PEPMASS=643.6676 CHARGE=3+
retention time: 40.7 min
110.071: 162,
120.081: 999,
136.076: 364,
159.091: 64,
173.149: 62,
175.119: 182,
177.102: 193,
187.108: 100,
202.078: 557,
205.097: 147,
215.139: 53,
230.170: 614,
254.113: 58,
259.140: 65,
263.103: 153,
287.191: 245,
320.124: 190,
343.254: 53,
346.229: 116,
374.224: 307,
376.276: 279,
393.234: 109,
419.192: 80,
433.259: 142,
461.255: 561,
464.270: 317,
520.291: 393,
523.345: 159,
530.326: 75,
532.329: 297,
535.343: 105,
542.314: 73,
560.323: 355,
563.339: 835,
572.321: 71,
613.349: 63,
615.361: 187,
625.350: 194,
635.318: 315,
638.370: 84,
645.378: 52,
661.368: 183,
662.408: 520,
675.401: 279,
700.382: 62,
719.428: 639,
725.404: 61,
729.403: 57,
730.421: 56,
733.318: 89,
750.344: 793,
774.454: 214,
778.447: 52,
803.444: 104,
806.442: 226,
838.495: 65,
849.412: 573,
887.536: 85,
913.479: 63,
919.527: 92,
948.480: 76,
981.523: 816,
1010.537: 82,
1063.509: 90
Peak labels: 175.119 = y1, 520.291 = y4, 635.318 = y5, 750.344 = y6, 849.412 = y7, 948.480 = y8, 1063.509 = y9, 393.234 = b1, 464.270 = b2, 563.339 = b3, 662.408 = b4, 719.428 = b5, 981.523 = b7, 259.140 = y2-NH3, 733.318 = y6-NH3, 535.343 = a3, 177.102 = internal-GF-CO, 205.097 = internal-GF, 215.139 = internal-LT, 263.103 = internal-FD, 320.124 = internal-GFD, 419.192 = internal-VGFD, 120.081 = imm. F, 136.076 = imm. Y, 230.170 = whole tag
Assignment: [TMT6plex]-YAVVGFDVVN[Deamidated]DMLTR
Confidence: 0.90
Modified residues: a TMT 6/10/11-plex tag on the N-terminus and deamidation on N10
Chemical formula: C84[13C]4H138N19[15N]O26S
Monoisotopic mass: 1927.9916 Da
Share of listed intensity explained: 59%
Backbone bonds with an ion: 12 of 14
Source protein: Amino acid ABC transporter substrate-binding protein (AOB46_14735, A0A0N1KS45)
Location: 585-599

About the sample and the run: Origin (species): Chryseobacterium sp. P567. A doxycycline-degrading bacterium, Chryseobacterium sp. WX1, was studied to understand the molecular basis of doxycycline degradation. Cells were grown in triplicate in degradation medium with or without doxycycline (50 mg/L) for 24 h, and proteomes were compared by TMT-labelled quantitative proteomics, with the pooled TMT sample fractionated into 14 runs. Sample details: strain: WX1; material: cells; time: 24 h; medium: doxycycline degradation medium. The protease here was trypsin. These are HCD spectra acquired on Orbitrap Exploris 480.